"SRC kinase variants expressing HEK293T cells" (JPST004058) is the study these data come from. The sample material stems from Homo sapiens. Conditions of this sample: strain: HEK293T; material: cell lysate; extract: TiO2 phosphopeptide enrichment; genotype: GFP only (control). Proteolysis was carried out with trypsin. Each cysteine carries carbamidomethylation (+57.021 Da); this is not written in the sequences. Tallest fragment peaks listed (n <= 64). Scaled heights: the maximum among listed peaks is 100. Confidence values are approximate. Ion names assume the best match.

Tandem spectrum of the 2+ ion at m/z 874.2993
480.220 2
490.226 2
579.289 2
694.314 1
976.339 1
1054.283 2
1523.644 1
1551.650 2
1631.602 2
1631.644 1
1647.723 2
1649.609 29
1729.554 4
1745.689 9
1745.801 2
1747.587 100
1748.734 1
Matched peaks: 490.226 y4+ | 1054.283 y8+ | 480.220 b4+ | 579.289 b5+ +V | 694.314 b6+ +D | 976.339 b8+ +S[Phospho]D | 1747.587 prec+
First choice: HNDIVDS[Phospho]DS[Phospho]DAEDR
How sure: very likely
Next best: nothing close
Mods: phosphorylation on S7 and phosphorylation on S9
Intensity explained: 67%
Protein match: Nucleolar protein 14 (NOP14, P78316)
Protein positions: 140-153
Taxon: Homo sapiens